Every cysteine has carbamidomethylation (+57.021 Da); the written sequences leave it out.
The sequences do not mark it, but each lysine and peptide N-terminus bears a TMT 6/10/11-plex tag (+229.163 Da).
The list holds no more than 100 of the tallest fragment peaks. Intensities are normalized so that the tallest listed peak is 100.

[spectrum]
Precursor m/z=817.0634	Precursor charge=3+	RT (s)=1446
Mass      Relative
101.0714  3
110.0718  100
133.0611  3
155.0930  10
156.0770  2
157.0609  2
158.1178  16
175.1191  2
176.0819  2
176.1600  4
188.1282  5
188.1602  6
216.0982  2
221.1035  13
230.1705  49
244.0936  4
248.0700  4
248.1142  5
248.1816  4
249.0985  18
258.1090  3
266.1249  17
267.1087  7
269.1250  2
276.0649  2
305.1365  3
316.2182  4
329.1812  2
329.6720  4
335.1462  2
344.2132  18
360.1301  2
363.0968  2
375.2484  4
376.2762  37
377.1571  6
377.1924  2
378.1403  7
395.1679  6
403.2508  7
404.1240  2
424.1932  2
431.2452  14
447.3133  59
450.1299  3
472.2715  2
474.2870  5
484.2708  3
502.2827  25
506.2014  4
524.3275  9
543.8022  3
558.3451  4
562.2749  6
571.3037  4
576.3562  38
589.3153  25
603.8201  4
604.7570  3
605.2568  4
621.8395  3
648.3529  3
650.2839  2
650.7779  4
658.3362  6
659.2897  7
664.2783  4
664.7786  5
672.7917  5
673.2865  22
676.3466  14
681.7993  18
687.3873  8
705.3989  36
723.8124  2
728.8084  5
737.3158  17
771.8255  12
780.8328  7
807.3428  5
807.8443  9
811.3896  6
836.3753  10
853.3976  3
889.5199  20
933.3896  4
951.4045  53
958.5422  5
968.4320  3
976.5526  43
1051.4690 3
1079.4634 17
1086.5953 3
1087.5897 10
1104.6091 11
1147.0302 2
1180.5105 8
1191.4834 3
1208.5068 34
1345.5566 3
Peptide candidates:
1. NSASSCDQEHQSALEEAK	99%
Monoisotopic mass: 2448.1593 Da
Fragment matches: {"110.0718": "immonium H", "447.3133": "y2", "951.4045": "b7", "230.1705": "whole tag", "976.5526": "y7", "576.3562": "y3", "376.2762": "y1", "705.3989": "y4", "1208.5068": "b9", "502.2827": "b3", "589.3153": "b4", "673.2865": "b10^2", "889.5199": "y6", "249.0985": "int. EH-18", "344.2132": "b1", "1079.4634": "b8", "266.1249": "int. HQ", "737.3158": "b11^2", "676.3466": "b5", "431.2452": "b2", "771.8255": "b12-18^2", "1104.6091": "y8", "1087.5897": "y8-17", "836.3753": "b6", "807.8443": "b13-17^2", "687.3873": "y4-18", "1180.5105": "a9", "267.1087": "int. EH", "403.2508": "a2", "780.8328": "b12^2", "377.1571": "int. QEH-18", "395.1679": "int. QEH", "658.3362": "b5-18", "811.3896": "parent-17^3", "474.2870": "a3", "728.8084": "b11-17^2", "807.3428": "b13-18^2", "664.7786": "b10-17^2", "958.5422": "y7-18", "571.3037": "b4-18", "316.2182": "a1", "558.3451": "y3-18", "664.2783": "b10-18^2", "933.3896": "b7-18", "248.0700": "int. SC", "244.0936": "int. DQ", "1086.5953": "y8-18", "1191.4834": "b9-17", "101.0714": "immonium Q", "450.1299": "int. SSCD", "543.8022": "y8-18^2", "484.2708": "b3-18", "258.1090": "int. QE", "1345.5566": "b10", "648.3529": "a5", "1051.4690": "a8", "276.0649": "int. CD", "363.0968": "int. SCD", "404.1240": "int. CDQ", "216.0982": "int. QS", "424.1932": "int. HQSA"}

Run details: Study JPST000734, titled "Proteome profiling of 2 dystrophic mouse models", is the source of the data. The sample material stems from Mus musculus. Conditions of this sample: strain: C57BL/6 background; material: tibialis anterior muscle; health: mixed: healthy and Duchenne muscular dystrophy models; time: 16 weeks of age; multiplexed genotypes: wild type, mdx, mdx52 (3 mice each); fraction: IEF fraction 43. Proteins were proteolysed with trypsin. Recorded with HCD fragmentation (instrument: Q Exactive).